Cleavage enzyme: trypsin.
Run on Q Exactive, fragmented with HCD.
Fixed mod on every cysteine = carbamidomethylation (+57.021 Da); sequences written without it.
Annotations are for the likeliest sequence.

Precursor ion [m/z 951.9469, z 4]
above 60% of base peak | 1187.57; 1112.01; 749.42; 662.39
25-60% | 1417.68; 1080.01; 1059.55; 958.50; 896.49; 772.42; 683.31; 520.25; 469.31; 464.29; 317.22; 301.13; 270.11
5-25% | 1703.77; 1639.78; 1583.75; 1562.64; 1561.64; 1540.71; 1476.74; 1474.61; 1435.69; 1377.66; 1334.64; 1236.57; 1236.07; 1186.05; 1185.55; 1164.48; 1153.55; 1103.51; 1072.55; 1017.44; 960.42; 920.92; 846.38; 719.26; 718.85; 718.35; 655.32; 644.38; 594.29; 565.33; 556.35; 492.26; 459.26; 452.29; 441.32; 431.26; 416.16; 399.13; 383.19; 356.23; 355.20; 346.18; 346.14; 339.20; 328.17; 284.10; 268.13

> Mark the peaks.
317.22 y3 +IGK; 464.29 y4 +F; 565.33 y5 +T; 662.39 y6 +P; 749.42 y7 +S; 896.49 y8 +F; 1059.55 y9 +Y; 1377.66 y12 +NGM(ox); 1540.71 y13 +Y; 1703.77 y14 +Y; 920.92 y15(2+) +H; 1112.01 y19(2+); 1185.55 y20(2+) +F; 1236.07 y21(2+) +T; 356.23 b3 +KLN; 469.31 b4 +I; 556.35 b5 +S; 772.42 b7 +SE; 958.50 b8 +W; 1072.55 b9 +N; 1187.57 b10 +D; 594.29 b10(2+); 1334.64 b11 +F; 1435.69 b12 +T; 718.35 b12(2+); 644.38 y6-H2O; 1639.78 y14-CH4SO; 1080.01 y19-CH4SO(2+); 1103.51 y19-NH3(2+); 1153.55 y20-CH4SO(2+); 339.20 b3-NH3; 452.29 b4-NH3; 1417.68 b12-H2O; 441.32 a4; 270.11 int PGD; 301.13 int WN; 328.17 int TFP-H2O; 346.18 int TFP; 383.19 int PGDI; 416.16 int WND; 459.26 int PTFI; 520.25 int PGDIH; 683.31 int PGDIHY; 718.85 b12(2+)+i; 1186.05 y20(2+)+i; 1236.57 y21(2+)+i

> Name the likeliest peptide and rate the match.
  KLNISSEWNDFTFPGDIHYYNGM(ox)YFSPTFIGK: very strong

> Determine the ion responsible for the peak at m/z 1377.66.
m/z: 1377.66 | Ion: y12 | Description: the last 12 residues (NGMYFSPTFIGK), charge 1+

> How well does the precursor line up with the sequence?
The theoretical m/z is 951.9474, which gives an error of -0.6 ppm.